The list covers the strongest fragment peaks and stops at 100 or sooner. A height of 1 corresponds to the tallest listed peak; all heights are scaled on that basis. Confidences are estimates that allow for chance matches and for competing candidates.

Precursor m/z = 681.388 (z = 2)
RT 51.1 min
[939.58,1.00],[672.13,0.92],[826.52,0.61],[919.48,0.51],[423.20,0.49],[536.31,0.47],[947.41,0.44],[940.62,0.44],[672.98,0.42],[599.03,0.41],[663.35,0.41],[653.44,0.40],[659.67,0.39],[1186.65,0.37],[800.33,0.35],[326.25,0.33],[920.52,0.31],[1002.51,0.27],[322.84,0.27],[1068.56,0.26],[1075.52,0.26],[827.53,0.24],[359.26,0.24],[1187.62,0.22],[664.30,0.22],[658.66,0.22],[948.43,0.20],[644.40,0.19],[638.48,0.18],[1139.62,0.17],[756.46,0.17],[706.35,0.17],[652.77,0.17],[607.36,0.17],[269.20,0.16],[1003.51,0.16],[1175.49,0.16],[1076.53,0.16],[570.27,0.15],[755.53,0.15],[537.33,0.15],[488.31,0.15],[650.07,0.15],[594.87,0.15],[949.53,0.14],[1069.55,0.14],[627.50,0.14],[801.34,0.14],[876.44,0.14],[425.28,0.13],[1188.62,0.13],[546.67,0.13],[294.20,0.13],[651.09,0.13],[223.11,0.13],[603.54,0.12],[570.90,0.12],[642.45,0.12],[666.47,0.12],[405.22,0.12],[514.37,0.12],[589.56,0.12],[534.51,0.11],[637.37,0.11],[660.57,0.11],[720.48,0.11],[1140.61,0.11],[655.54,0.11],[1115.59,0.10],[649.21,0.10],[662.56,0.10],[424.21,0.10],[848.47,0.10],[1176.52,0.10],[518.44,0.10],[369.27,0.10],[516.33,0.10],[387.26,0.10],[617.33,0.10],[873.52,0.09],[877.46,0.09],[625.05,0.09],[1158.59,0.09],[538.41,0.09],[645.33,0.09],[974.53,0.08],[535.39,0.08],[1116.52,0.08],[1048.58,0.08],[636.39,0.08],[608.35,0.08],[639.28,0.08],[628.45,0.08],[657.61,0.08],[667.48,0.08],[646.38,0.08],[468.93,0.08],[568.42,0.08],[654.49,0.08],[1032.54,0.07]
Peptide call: ALEVTKLAIEAGF [very high, 99%]
Modified residues: none | Elemental formula: C63H104N14O19 | Monoisotopic mass: 1360.7602 Da | Bond coverage: 10 of 12 | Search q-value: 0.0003 | Observed mass: 1360.761 Da | Peptide ends: one end was not made by the enzyme | Order taken from the database: A1-E3
Peak annotations:
* 223.11 = y2
* 294.20 = y3
* 405.22 = y4-H2O
* 423.20 = y4
* 424.21 = y4 iso1
* 514.37 = b5
* 536.31 = y5
* 537.33 = y5 iso1
* 599.03 = b12^2
* 607.36 = y6
* 608.35 = y6 iso1
* 642.45 = b6
* 672.13 = parent-H2O^2
* 720.48 = y7
* 755.53 = b7
* 826.52 = b8
* 827.53 = b8 iso1
* 848.47 = y8
* 939.58 = b9
* 940.62 = b9 iso1
* 949.53 = y9
* 1048.58 = y10
* 1068.56 = b10
* 1069.55 = b10 iso1
* 1139.62 = b11
* 1140.61 = b11 iso1

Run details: Fragment spectra were generated by CID and measured on Orbitrap Fusion ETD. MS2 resolution: low (0.5 m/z tolerance). Source: synthetic peptides.